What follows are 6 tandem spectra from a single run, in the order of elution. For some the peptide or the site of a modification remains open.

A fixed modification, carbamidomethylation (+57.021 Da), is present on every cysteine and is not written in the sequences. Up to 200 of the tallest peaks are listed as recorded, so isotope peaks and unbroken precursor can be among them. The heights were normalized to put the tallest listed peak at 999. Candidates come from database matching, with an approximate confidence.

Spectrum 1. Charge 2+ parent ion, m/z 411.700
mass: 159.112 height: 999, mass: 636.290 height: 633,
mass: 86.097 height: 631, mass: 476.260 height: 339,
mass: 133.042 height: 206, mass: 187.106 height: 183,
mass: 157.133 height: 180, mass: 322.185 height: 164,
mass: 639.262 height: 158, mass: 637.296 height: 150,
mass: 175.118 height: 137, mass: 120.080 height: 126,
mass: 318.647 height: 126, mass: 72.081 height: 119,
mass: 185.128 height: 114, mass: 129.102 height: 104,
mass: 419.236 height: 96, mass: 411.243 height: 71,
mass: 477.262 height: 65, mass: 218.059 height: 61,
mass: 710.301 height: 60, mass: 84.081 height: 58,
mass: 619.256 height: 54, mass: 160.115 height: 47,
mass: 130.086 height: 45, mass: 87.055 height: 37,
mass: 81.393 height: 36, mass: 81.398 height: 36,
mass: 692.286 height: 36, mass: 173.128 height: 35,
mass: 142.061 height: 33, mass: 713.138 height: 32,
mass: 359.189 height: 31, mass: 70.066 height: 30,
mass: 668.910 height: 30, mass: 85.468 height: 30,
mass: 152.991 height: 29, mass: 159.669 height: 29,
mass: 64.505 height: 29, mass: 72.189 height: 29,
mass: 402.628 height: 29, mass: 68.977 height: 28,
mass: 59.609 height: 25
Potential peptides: {"SVCGPFR": "good"}
Theoretical neutral mass: 821.3854 Da; Intensity explained: 64%; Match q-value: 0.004; Observed mass: 821.385 Da; Residues whose order the peaks leave open: S1-V2
Explained peaks: y1 = 175.118, y2 = 322.185, y3 = 419.236, y4 = 476.260, y5 = 636.290, y5^2 = 318.647, b2 = 187.106, y5-NH3 = 619.256, a2 = 159.112, int. CG = 218.059, Imm-P = 70.066, Imm-V = 72.081, Imm-F = 120.080, Imm-C(cam) = 133.042, a2 13C = 160.115, y4 13C = 477.262, y5 13C = 637.296

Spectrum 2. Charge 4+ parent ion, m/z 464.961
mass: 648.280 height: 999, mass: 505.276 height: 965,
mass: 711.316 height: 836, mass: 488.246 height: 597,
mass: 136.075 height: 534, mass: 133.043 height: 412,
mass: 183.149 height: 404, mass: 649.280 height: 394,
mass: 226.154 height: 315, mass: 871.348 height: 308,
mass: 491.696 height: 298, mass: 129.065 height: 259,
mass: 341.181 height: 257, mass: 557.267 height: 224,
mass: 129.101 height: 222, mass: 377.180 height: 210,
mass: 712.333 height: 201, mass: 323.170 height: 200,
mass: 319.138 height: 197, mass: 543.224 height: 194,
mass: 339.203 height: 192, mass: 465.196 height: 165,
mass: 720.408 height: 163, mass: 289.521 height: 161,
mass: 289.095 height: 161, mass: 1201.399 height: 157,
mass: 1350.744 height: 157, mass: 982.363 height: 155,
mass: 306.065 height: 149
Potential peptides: no confident match
Observed mass: 1855.815 Da

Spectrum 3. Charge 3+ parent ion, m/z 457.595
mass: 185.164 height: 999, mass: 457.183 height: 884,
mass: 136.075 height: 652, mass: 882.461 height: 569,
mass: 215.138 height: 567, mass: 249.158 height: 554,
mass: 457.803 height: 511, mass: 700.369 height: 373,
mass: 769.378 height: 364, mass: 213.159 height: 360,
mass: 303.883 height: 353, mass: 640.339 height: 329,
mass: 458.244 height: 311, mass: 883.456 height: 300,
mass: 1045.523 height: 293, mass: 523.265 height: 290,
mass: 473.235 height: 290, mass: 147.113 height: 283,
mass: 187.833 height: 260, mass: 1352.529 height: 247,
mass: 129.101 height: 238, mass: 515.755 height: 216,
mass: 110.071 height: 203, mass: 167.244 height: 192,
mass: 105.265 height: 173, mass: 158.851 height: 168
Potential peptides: {"LVLYLEHNLEK": "firm"}
Theoretical neutral mass: 1369.7606 Da; Intensity explained: 46%; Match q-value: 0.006; Observed mass: 1369.763 Da; Residues whose order the peaks leave open: L1-V2, H7-E10
Explained peaks: y1 = 147.113, y5 = 640.339, y6 = 769.378, y7 = 882.461, y8 = 1045.523, y8^2 = 523.265, b2 = 213.159, y1-H2O = 129.101, a2 = 185.164, Imm-H = 110.071, Imm-Y = 136.075

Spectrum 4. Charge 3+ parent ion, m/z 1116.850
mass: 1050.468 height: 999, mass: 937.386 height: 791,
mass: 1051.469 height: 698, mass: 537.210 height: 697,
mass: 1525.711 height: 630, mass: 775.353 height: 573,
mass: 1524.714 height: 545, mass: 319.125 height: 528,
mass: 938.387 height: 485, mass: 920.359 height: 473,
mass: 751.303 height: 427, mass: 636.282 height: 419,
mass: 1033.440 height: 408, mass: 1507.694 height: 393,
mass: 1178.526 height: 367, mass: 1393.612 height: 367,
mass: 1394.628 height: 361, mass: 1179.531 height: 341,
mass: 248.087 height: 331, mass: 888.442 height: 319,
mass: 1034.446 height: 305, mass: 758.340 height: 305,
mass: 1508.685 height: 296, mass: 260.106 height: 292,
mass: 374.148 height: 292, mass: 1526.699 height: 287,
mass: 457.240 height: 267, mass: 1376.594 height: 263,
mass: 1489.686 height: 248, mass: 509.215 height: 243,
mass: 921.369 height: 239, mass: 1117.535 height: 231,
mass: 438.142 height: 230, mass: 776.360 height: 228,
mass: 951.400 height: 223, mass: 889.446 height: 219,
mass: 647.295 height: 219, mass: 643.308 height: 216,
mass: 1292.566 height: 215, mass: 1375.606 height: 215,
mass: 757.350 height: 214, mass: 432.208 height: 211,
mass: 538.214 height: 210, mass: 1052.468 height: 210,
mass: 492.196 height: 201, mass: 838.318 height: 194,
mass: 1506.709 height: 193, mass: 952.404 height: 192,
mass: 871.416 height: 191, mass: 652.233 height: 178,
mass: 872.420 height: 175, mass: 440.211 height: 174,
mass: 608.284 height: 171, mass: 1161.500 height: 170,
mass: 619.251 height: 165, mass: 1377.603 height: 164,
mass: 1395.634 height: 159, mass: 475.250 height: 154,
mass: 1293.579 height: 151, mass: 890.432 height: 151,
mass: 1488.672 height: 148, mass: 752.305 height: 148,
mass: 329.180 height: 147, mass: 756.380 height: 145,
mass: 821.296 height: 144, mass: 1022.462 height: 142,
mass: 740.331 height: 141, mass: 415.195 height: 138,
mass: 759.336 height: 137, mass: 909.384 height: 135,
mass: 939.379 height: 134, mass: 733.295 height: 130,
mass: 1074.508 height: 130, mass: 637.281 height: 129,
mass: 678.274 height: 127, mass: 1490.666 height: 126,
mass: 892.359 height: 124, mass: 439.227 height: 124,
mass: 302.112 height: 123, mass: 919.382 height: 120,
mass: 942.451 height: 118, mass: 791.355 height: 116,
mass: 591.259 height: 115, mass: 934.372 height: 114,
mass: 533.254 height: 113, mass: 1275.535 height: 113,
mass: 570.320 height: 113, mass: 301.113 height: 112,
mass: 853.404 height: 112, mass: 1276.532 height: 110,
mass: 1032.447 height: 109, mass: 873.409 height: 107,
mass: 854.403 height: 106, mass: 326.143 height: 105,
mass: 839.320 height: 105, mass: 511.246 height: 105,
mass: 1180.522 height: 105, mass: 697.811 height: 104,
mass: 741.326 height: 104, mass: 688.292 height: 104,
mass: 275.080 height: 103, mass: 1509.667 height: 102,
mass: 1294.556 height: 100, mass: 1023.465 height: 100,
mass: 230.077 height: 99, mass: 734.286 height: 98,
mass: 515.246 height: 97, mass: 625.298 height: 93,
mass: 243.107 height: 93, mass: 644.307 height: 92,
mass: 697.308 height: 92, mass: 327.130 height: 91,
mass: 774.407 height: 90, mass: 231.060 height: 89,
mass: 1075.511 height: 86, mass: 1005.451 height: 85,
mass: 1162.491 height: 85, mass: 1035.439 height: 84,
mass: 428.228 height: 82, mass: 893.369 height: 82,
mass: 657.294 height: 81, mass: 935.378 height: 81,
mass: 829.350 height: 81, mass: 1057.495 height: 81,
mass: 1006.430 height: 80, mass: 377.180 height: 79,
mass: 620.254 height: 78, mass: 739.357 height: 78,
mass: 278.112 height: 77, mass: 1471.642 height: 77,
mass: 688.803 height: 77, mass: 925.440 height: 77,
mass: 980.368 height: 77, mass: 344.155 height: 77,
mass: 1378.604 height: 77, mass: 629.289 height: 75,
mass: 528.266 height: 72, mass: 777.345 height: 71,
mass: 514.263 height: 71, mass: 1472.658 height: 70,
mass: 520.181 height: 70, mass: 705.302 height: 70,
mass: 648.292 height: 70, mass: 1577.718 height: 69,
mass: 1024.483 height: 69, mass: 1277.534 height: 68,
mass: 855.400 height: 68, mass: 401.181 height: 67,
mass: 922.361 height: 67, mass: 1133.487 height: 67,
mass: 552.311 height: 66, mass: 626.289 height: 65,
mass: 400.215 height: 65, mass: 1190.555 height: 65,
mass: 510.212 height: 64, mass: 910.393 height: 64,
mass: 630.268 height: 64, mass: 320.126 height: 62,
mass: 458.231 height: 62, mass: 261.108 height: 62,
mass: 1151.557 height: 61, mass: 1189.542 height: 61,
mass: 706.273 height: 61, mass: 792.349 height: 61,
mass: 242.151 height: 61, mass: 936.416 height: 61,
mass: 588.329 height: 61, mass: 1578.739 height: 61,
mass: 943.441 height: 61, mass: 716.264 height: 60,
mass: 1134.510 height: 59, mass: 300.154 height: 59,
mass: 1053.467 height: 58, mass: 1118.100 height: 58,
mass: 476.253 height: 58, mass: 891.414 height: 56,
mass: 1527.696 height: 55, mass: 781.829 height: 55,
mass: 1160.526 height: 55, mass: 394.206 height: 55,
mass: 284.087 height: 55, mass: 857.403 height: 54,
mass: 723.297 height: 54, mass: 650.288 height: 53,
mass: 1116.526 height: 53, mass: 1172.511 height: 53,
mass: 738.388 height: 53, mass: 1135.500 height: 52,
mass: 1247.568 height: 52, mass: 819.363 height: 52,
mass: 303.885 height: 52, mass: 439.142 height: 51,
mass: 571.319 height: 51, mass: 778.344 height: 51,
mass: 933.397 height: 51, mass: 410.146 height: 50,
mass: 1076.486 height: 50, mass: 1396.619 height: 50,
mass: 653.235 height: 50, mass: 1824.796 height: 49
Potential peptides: no reliable match
Observed mass: 3347.528 Da

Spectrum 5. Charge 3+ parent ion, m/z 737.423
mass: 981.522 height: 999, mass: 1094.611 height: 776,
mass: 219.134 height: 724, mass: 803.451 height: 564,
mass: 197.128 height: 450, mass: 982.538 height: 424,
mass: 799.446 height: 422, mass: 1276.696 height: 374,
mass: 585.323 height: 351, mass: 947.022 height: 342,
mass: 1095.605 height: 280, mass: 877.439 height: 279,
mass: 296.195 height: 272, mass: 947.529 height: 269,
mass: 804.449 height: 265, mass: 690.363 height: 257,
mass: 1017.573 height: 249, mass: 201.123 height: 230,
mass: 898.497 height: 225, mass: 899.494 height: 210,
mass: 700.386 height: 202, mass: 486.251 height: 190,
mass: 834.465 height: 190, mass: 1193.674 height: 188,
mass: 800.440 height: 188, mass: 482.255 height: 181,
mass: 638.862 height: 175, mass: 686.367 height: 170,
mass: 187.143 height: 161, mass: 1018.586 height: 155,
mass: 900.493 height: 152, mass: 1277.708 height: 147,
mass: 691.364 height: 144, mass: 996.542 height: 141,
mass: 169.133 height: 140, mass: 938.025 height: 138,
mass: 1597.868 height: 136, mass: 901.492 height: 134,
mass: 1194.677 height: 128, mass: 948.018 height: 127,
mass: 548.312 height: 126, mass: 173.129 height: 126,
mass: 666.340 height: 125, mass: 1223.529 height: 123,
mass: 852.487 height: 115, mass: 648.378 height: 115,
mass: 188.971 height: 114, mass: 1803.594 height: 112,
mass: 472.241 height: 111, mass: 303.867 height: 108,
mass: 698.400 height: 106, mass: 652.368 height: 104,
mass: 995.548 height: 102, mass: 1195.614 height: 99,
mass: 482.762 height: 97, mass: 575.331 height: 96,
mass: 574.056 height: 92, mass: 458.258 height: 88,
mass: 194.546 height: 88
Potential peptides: no reliable match
Observed mass: 2209.247 Da

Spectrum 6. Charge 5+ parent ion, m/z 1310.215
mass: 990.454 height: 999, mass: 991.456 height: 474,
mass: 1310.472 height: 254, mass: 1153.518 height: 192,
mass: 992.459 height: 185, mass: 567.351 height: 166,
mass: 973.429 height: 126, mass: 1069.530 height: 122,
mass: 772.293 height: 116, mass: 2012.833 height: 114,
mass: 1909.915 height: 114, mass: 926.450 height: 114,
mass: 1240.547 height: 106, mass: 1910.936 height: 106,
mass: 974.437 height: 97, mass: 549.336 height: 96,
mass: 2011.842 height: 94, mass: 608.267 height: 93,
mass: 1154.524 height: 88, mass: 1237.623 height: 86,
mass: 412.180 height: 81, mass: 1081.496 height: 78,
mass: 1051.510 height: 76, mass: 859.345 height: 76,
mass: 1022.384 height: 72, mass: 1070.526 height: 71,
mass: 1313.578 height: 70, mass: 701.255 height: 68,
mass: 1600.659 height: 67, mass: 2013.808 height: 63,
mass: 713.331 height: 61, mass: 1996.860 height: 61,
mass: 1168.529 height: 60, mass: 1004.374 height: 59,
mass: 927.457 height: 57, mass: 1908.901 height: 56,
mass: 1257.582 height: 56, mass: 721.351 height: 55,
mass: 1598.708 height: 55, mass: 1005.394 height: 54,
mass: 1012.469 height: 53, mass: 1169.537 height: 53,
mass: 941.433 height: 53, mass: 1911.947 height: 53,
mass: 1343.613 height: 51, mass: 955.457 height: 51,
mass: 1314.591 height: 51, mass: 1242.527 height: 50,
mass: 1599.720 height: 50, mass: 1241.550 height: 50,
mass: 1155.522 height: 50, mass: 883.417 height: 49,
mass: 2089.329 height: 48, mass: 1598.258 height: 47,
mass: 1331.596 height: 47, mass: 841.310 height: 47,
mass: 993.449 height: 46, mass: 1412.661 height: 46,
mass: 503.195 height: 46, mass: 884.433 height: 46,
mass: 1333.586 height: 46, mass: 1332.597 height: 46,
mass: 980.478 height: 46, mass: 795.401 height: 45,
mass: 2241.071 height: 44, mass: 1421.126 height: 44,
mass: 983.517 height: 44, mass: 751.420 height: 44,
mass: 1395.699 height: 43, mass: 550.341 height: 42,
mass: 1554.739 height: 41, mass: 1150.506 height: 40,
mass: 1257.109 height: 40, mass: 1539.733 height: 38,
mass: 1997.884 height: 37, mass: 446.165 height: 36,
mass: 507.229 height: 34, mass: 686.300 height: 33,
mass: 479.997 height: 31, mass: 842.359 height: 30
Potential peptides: none found
Observed mass: 6546.039 Da

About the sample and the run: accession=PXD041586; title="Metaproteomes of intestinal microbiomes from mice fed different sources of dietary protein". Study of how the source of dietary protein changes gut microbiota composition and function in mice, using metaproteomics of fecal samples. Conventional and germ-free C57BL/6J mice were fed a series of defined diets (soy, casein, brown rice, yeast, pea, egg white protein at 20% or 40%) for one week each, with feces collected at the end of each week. The sample: strain: C57BL/6J; material: feces; treatment: 20% casein protein diet. The protein sample was treated with trypsin for digestion. The measurements used Q Exactive HF as the mass spectrometer and HCD for fragmentation.